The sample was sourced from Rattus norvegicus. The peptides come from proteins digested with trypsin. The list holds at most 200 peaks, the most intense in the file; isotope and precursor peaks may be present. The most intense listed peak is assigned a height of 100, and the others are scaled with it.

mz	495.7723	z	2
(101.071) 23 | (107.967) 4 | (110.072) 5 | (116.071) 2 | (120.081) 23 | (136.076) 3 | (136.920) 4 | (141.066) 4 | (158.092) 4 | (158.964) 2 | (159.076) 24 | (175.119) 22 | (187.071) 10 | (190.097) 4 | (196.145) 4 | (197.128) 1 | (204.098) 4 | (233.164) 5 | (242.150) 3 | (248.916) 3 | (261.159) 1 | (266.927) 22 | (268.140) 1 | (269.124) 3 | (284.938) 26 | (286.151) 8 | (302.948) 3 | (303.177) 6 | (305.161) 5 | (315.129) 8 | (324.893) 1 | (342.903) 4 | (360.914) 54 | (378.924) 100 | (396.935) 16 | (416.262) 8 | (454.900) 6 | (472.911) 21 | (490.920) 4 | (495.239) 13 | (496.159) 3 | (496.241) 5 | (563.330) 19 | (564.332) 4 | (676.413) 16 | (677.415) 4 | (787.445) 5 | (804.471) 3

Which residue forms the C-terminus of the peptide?
Arginine (R)

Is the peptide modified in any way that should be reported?
The answer is no.

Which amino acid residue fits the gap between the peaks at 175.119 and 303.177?
Observed difference: 128.058. Matching residue: glutamine (Q). Residue mass: 128.059.

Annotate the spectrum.
* 175.119 = y1 +R
* 303.177 = y2 +Q
* 416.262 = y3 +I
* 563.330 = y4 +F
* 676.413 = y5 +L
* 804.471 = y6 +Q
* 187.071 = b2 +DA
* 315.129 = b3 +Q
* 158.092 = y1-NH3
* 286.151 = y2-NH3
* 787.445 = y6-NH3
* 159.076 = a2
* 101.071 = imm Q
* 120.081 = imm F
* 564.332 = y4 M+1
* 677.415 = y5 M+1

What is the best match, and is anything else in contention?
DAQLFIQR (0.99)

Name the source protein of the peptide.
Catalase (Cat, P04762), residues 469 to 476.

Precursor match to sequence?
From the calculated m/z, 495.7720, an error of +0.6 ppm follows.

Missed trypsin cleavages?
Zero.